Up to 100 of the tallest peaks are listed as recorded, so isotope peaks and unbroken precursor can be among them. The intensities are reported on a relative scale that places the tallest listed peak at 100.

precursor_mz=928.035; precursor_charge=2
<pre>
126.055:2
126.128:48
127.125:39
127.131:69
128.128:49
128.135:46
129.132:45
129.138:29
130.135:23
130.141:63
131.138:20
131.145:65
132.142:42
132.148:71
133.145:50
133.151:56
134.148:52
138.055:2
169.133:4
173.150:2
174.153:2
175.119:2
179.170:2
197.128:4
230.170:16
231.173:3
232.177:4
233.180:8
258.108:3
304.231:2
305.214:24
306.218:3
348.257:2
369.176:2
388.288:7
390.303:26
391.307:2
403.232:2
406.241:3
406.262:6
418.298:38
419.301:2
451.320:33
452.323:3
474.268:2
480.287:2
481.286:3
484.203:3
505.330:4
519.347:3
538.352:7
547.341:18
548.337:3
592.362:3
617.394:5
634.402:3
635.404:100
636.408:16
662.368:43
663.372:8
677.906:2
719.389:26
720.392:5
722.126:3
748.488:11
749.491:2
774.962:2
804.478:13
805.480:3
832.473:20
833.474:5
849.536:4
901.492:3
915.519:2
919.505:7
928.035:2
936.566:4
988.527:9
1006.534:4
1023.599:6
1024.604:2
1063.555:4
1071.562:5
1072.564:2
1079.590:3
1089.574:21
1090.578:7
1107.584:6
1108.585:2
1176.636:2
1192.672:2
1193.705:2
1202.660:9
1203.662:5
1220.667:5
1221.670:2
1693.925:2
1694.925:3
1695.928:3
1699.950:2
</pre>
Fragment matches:
451.320 → y1
538.352 → y2
635.404 → y3
748.488 → y4
849.536 → y5
936.566 → y6
1023.599 → y7
1193.705 → y9
418.298 → b1
547.341 → b2
662.368 → b3
719.389 → b4
832.473 → b5
919.505 → b6
1006.534 → b7
1107.584 → b8
1220.667 → b9
617.394 → y3-H2O
901.492 → b6-H2O
988.527 → b7-H2O
1089.574 → b8-H2O
1202.660 → b9-H2O
390.303 → a1
519.347 → a2
804.478 → a5
1079.590 → a8
1192.672 → a9
928.035 → precursor^2
305.214 → cleaved tag
126.128 → reporter ion
127.125 → reporter ion
127.131 → reporter ion
128.128 → reporter ion
128.135 → reporter ion
129.132 → reporter ion
129.138 → reporter ion
130.135 → reporter ion
130.141 → reporter ion
131.138 → reporter ion
131.145 → reporter ion
132.142 → reporter ion
132.148 → reporter ion
133.145 → reporter ion
133.151 → reporter ion
134.148 → reporter ion
306.218 → cleaved tag 13C
391.307 → a1 13C
419.301 → b1 13C
452.323 → y1 13C
636.408 → y3 13C
663.372 → b3 13C
720.392 → b4 13C
749.491 → y4 13C
805.480 → a5 13C
833.474 → b5 13C
1024.604 → y7 13C
1090.578 → b8-H2O 13C
1108.585 → b8 13C
1203.662 → b9-H2O 13C
1221.670 → b9 13C
Interpretation: [TMTpro]-IEDGISSTLPSK[TMTpro]
Match confidence: almost certain
Runners-up: -
Modified residues: a TMTpro tag on the N-terminus and a TMTpro tag on K12
Monoisotopic mass: 1854.0595 Da
Intensity explained: 91%
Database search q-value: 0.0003
Measured neutral mass: 1854.055 Da
Order not fixed by the main ion series: none

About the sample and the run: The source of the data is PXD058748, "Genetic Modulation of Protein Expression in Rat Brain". The sample derives from Rattus norvegicus. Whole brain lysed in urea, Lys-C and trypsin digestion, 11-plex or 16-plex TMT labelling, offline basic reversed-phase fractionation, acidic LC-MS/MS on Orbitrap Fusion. Recorded for this sample: material: whole brain. Cleaved with trypsin. MS/MS on Orbitrap Fusion, fragmentation by HCD.